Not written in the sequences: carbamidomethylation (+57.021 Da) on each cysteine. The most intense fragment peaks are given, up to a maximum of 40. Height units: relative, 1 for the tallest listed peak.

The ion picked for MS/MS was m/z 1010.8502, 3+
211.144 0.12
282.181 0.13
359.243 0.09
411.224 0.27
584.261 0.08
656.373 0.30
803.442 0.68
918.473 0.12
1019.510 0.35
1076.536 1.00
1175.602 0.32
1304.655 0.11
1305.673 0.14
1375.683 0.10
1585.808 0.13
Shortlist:
* AADGTWSVVSVALTSPIAEVGTDFPAELAR - 90%
Modified residues: none
Monoisotopic mass: 3029.5346 Da
Bonds covered: 10 of 29
Marked peaks: internal PI 211.14; internal PIA 282.18; y3+ 359.24; internal PIAE 411.22; y6+ 656.37; y7+ 803.44; y8+ 918.47; y9+ 1019.51; y10+ 1076.54; y11+ 1175.60; y12+ 1304.66; y13+ 1375.68; y15+ 1585.81

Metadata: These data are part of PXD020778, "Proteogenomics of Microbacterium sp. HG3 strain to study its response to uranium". Sample species: Microbacterium sp. Sample conditions: strain: HG3. The peptides come from proteins digested with trypsin. The instrument in this experiment was Q Exactive HF.